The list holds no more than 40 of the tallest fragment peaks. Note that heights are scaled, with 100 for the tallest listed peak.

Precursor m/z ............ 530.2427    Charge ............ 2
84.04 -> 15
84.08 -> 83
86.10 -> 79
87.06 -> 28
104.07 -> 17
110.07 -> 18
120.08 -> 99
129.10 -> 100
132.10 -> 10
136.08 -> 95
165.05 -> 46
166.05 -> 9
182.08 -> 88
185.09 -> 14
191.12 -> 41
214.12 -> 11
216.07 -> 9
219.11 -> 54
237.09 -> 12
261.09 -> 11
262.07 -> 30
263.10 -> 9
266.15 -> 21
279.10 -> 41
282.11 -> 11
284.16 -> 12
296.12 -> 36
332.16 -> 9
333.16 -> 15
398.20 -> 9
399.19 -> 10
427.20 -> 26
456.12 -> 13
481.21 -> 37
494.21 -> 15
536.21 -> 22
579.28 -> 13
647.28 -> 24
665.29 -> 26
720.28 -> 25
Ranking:
  FAFDPSVNY (confidence 99%)
Error: -0.1 ppm
Share of listed intensity explained: 54%
Protein match: E3 ubiquitin-protein ligase TRIM22 (TRIM22, Q8IYM9)
Location: 386-394
Taxon: Homo sapiens
Observed mass: 1058.471 Da
Order taken from the database: F1-A2, F3-D4, P5-S6
Labelled peaks:
84.04 -> 15 (n/a)
84.08 -> 83 (n/a)
86.10 -> 79 (n/a)
87.06 -> 28 (imm(N))
104.07 -> 17 (n/a)
110.07 -> 18 (n/a)
120.08 -> 99 (imm(F))
129.10 -> 100 (n/a)
132.10 -> 10 (n/a)
136.08 -> 95 (imm(Y))
165.05 -> 46 (n/a)
166.05 -> 9 (n/a)
182.08 -> 88 (y1)
185.09 -> 14 (internal PS)
191.12 -> 41 (a2)
214.12 -> 11 (internal VN)
216.07 -> 9 (n/a)
219.11 -> 54 (b2)
237.09 -> 12 (n/a)
261.09 -> 11 (n/a)
262.07 -> 30 (n/a)
263.10 -> 9 (internal FD)
266.15 -> 21 (internal PSV-H2O)
279.10 -> 41 (y2-NH3)
282.11 -> 11 (n/a)
284.16 -> 12 (internal PSV)
296.12 -> 36 (y2)
332.16 -> 9 (n/a)
333.16 -> 15 (n/a)
398.20 -> 9 (internal PSVN)
399.19 -> 10 (internal DPSV)
427.20 -> 26 (n/a)
456.12 -> 13 (n/a)
481.21 -> 37 (b4)
494.21 -> 15 (n/a)
536.21 -> 22 (n/a)
579.28 -> 13 (y5)
647.28 -> 24 (b6-H2O)
665.29 -> 26 (b6)
720.28 -> 25 (n/a)

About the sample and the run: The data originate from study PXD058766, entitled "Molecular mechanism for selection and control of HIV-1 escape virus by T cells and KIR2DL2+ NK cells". Species in the dataset: Homo sapiens and Human immunodeficiency virus 1. Experimental condition: strain: CD4.221-C*12:02; material: B lymphoblastoid cells; treatment: HIV-1 NL4-3 PolV472A infection; genotype: virus Pol V472A mutant; time: 3 days post infection; extract: HLA class I peptides (W6/32 immunoprecipitation); fraction: even fraction pool. The experiment did not involve protease digestion of the sample. Instrument: Q Exactive HF.